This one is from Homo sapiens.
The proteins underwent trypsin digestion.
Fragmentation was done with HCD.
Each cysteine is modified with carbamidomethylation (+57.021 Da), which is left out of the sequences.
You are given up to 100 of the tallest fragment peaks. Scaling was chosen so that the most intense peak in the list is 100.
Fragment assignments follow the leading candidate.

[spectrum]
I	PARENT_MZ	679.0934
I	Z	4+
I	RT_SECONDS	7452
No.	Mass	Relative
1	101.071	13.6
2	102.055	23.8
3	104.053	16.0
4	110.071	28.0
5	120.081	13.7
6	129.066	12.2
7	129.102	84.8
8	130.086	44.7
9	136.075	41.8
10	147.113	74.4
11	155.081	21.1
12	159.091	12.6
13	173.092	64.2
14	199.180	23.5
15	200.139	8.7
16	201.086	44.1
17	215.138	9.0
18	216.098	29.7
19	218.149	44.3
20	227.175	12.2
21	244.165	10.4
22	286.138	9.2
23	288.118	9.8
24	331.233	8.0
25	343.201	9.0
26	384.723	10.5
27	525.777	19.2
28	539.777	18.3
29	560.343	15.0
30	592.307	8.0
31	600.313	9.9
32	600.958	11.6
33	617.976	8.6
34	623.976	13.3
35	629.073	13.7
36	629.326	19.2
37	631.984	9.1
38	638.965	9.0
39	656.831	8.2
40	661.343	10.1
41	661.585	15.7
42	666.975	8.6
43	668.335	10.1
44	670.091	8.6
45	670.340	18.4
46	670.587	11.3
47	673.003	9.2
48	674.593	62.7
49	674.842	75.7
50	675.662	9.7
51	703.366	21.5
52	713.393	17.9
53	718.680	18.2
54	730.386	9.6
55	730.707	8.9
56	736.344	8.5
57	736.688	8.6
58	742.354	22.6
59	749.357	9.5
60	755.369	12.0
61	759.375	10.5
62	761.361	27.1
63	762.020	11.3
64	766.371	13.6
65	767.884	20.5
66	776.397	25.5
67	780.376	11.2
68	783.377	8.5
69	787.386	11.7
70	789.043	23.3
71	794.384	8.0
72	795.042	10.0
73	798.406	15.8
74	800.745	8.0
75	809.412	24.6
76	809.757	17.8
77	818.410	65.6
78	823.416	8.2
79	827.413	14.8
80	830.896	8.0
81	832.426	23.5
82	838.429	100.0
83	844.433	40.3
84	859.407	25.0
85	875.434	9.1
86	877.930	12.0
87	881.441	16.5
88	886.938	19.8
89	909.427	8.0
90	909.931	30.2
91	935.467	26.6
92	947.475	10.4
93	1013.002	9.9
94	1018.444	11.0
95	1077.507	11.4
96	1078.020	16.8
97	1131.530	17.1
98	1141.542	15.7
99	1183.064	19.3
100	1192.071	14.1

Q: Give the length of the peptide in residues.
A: Residue count: 25.

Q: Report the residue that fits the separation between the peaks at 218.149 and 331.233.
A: With a residue mass of 113.084, leucine or isoleucine (L/I) matches the gap of 113.084.

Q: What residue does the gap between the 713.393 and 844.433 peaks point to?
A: The peaks are 131.040 apart, matching methionine (M) with residue mass 131.040.

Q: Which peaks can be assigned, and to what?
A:
147.113 → y1+
218.149 → y2+
331.233 → y3+
560.343 → y6+
703.366 → y13++
767.884 → y14++
818.410 → y15++
886.938 → y16++
935.467 → y17++
623.976 → y17+++
776.397 → y21+++
809.412 → y22+++
838.429 → y23+++
629.073 → y23++++
881.441 → y24+++
201.086 → b2+
288.118 → b3+
600.313 → b6+
713.393 → b7+
844.433 → b8+
539.777 → b10++
947.475 → b17++
631.984 → b17+++
1013.002 → b18++
675.662 → b18+++
1077.507 → b19++
718.680 → b19+++
742.354 → b20+++
1141.542 → b21++
761.361 → b21+++
1192.071 → b22++
795.042 → b22+++
129.102 → y1-H2O+
130.086 → y1-NH3+
200.139 → y2-H2O+
877.930 → y16-H2O++
827.413 → b8-NH3+
759.375 → b14-H2O++
1183.064 → b22-H2O++
173.092 → a2+
674.593 → precursor-H2O++++
674.842 → precursor-NH3++++
101.071 → internal AG-CO
129.066 → internal AG
215.138 → internal TL
102.055 → imm(E)
104.053 → imm(M)
110.071 → imm(H)
629.326 → y23++++ M+1

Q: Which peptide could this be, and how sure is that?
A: AESVGRIMPHTEARIMNMEAGTLAK (confidence 0.99)